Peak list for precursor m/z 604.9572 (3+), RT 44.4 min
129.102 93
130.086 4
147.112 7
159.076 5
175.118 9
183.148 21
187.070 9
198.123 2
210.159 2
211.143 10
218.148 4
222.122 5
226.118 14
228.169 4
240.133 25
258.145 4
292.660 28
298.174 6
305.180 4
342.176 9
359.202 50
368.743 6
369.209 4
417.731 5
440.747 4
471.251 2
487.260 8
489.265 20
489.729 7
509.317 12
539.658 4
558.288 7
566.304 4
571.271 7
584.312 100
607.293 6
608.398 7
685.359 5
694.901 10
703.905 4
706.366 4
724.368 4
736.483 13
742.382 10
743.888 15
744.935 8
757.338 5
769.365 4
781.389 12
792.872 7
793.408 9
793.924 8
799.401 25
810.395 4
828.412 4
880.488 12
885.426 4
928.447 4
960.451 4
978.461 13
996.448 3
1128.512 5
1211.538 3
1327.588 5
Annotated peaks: {"y_5": 584.312, "y_3": 359.202, "y_5^2": 292.660, "b_2-H2O": 240.133, "y_8": 799.401, "int(PL-CO)": 183.148, "int(PQ)": 226.118, "y_8-H2O": 781.389, "int(PL)": 211.143, "y_7": 742.382, "int(GE)": 187.070, "y_1": 175.118, "y_3-NH3": 342.176, "y_4": 487.260, "int(PLSASD)": 571.271, "int(PLS)": 298.174, "b_12": 1128.512, "int(SA)": 159.076, "y_6": 685.359, "y_14-H2O": 1327.588, "y_16-H2O^2": 769.365, "b_8": 828.412, "y_9": 928.447, "y_5-H2O": 566.304, "y_7-H2O": 724.368, "b_8-H2O": 810.395, "b_2": 258.145, "b_9": 885.426, "int(PLSA)": 369.209, "b_13-H2O": 1211.538, "int(PQ-CO)": 198.123}
Call: EKPLSASDGEGGTPQPSR
Estimated confidence: fairly confident, 90%
Chemical formula: C74H121N23O30
Calculated mass: 1811.8650 Da
Intensity explained: 56%
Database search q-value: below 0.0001
Precursor neutral mass: 1811.850 Da

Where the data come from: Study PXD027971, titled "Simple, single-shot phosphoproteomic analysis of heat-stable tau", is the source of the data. The study covers Macaca mulatta and Rattus norvegicus. The sample: material: dorsolateral prefrontal cortex; time: 25.3 years of age; age group: aged; extract: heat-stable fraction, total lysate (unenriched). Protein cleavage by trypsin. Acquisition instrument: Q Exactive.